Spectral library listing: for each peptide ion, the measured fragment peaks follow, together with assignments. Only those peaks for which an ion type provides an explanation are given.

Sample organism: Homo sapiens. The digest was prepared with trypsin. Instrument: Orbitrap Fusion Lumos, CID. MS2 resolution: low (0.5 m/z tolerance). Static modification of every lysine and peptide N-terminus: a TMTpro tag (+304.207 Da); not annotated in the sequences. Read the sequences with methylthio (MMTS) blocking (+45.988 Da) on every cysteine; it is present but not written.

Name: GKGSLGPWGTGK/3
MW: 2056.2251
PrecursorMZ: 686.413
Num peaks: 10
451.41 579 y(1)
508.46 508 y(2)
526.47 999 b(5)^2
555.05 913 b(6)^2
609.48 501 y(3)
610.32 205 y(3) iso1
666.45 702 y(4)
667.43 202 y(4) iso1
1006.58 503 y(7)
1108.68 175 b(6)
Assignment confidence: 0.95

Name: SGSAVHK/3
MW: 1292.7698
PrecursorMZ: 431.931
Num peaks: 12
294.73 575 y(2)^2
304.05 188 b(4)^2
392.35 83 b(1)
413.22 105 b(6)-H2O^2
422.22 214 b(6)^2
426.04 999 prec-H2O^3
451.33 721 y(1)
452.38 72 y(1) iso1
588.39 119 y(2)
589.38 33 y(2) iso1
706.40 355 b(5)
707.39 94 b(5) iso1
Assignment confidence: 0.95